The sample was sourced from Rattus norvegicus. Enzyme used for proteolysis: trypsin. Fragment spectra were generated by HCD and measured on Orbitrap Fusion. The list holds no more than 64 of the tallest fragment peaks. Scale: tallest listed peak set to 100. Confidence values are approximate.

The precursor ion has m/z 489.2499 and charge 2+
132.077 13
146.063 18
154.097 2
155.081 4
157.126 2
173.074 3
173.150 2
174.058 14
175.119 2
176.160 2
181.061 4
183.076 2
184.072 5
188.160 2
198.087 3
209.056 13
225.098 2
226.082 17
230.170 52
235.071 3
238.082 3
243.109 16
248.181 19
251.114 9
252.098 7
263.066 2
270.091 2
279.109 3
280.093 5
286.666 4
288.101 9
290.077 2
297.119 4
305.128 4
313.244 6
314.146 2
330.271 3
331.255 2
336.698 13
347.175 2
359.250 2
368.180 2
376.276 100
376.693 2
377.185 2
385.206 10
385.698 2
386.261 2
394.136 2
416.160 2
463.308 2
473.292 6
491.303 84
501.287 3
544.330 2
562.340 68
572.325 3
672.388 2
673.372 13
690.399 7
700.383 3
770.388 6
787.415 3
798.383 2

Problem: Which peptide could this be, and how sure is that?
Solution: (+42.01)-MNGAGEK(+229.16), probability 0.90

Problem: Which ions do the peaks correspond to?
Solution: 376.276 y1, 562.340 y3, 690.399 y5, 174.058 b1, 288.101 b2, 416.160 b4, 359.250 y1-NH3, 544.330 y3-H2O, 672.388 y5-H2O, 673.372 y5-NH3, 336.698 y5-H2O++, 787.415 y6-NH3, 270.091 b2-H2O, 146.063 a1, 243.109 int(NGA), 230.170 tag ion

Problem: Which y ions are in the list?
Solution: y1, y3 and y5.